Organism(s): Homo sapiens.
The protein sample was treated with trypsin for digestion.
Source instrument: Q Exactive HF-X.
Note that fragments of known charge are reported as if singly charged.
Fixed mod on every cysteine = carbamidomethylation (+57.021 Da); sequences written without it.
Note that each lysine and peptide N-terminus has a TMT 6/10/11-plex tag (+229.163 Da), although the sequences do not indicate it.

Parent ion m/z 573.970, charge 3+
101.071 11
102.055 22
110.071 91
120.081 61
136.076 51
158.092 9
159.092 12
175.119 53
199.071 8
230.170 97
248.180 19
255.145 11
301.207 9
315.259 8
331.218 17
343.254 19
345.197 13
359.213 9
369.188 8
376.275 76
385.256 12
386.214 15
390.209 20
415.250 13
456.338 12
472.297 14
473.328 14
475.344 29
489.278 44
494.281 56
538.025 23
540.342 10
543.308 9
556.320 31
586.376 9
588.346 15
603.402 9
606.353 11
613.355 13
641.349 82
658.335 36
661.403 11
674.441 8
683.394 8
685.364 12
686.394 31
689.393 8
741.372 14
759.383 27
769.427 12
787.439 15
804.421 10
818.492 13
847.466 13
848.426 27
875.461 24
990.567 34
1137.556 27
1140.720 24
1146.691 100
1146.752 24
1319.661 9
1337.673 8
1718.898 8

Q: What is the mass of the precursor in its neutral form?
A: The m/z less the proton mass (1.00728), all multiplied by 3, is 1718.888 Da.

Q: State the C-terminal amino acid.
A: Residue: arginine (R).

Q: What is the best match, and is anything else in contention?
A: ILDDTEDTVVSQR
Confidence in the match: 0.99

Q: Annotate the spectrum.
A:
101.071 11 Imm-Q
102.055 22 Imm-E
110.071 91 none
120.081 61 none
136.076 51 none
158.092 9 y1-NH3
159.092 12 none
175.119 53 y1
199.071 8 none
230.170 97 whole tag
248.180 19 none
255.145 11 none
301.207 9 none
315.259 8 a1
331.218 17 none
343.254 19 b1
345.197 13 y6(2+)
359.213 9 none
369.188 8 none
376.275 76 none
385.256 12 none
386.214 15 none
390.209 20 y3
415.250 13 none
456.338 12 b2
472.297 14 none
473.328 14 none
475.344 29 none
489.278 44 y4
494.281 56 none
538.025 23 none
540.342 10 none
543.308 9 none
556.320 31 none
586.376 9 none
588.346 15 y5
603.402 9 none
606.353 11 none
613.355 13 none
641.349 82 none
658.335 36 none
661.403 11 none
674.441 8 none
683.394 8 none
685.364 12 none
686.394 31 b4
689.393 8 y6
741.372 14 none
759.383 27 none
769.427 12 b5-H2O
787.439 15 b5
804.421 10 y7
818.492 13 none
847.466 13 none
848.426 27 none
875.461 24 none
990.567 34 none
1137.556 27 none
1140.720 24 none
1146.691 100 none
1146.752 24 none
1319.661 9 none
1337.673 8 none
1718.898 8 none

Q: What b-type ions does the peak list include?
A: b1, b2, b4 and b5.

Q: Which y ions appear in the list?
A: y1, y3, y4, y5, y6 and y7.

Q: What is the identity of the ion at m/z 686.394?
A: The peak at m/z 686.394 is assigned to b4, which represents the first 4 residues (ILDD), charge 1+.

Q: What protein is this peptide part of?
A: RNA-binding protein 34 (RBM34, P42696), residues 157 to 169.